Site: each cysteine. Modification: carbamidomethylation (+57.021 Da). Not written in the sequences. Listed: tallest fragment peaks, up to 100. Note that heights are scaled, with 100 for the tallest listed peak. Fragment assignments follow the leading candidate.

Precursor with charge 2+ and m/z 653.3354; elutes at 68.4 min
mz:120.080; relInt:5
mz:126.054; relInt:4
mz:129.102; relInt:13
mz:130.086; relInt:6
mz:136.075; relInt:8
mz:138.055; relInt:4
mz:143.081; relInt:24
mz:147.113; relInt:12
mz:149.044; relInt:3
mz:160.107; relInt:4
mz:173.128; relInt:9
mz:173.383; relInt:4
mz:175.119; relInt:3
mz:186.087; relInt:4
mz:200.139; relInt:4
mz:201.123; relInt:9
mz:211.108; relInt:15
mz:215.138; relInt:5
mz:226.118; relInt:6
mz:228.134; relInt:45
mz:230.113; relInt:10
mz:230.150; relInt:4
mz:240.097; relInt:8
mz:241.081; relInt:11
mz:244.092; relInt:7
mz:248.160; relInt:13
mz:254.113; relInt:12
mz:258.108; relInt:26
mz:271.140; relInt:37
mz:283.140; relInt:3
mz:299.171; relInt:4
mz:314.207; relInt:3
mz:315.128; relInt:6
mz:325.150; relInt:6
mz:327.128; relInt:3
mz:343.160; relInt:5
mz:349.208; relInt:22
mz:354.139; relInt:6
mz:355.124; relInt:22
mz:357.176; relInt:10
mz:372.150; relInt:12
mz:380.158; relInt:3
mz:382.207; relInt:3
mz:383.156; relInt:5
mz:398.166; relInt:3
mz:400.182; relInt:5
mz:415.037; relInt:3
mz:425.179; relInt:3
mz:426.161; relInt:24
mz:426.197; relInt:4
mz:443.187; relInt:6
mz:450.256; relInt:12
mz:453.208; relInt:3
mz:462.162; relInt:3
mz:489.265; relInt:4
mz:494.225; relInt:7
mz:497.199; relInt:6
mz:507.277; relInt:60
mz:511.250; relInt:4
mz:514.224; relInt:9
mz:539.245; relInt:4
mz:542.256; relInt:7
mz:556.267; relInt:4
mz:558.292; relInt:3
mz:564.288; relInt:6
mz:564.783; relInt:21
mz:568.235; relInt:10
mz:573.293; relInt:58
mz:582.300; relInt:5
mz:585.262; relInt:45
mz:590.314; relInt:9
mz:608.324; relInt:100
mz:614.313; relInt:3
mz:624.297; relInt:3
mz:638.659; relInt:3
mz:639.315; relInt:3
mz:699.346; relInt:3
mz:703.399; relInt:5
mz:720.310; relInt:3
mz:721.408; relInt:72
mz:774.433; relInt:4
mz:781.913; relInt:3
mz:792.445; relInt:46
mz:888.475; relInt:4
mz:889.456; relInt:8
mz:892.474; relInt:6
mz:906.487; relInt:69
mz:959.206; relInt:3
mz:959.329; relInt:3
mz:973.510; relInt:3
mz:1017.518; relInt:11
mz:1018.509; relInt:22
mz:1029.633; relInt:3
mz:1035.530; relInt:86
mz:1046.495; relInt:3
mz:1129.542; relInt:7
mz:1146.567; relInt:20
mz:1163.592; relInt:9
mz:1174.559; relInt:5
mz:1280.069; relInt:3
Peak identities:
  129.102 y1-H2O
  130.086 y1-NH3
  143.081 b1
  147.113 y1
  186.087 internal NA
  215.138 internal LT
  230.113 internal QE-CO
  230.150 y2-H2O
  240.097 internal QE-H2O
  244.092 internal EN
  248.160 y2
  254.113 b2-NH3
  258.108 internal QE
  271.140 b2
  299.171 internal NAL
  315.128 internal ENA
  349.208 y3
  354.139 internal QEN-H2O
  372.150 internal QEN
  383.156 b3-NH3
  400.182 b3
  443.187 internal QENA
  450.256 y4
  489.265 y5-H2O
  497.199 b4-NH3
  507.277 y5
  514.224 b4
  568.235 b5-NH3
  573.293 y11-H2O++
  582.300 y11++
  585.262 b5
  590.314 y6-H2O
  608.324 y6
  703.399 y7-H2O
  721.408 y7
  774.433 y8-H2O
  792.445 y8
  888.475 y9-H2O
  889.456 y9-NH3
  906.487 y9
  1017.518 y10-H2O
  1018.509 y10-NH3
  1035.530 y10
  1146.567 y11-NH3
  1163.592 y11
Match: [Carbamyl]-VQENALTGTTTK - about even
Measured neutral mass: 1304.656 Da

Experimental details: Experimental condition: organism: human gut microbiota; material: fecal microbes (stool). Protein digestion was performed with trypsin. MS2 spectra: HCD, acquired on Orbitrap Fusion.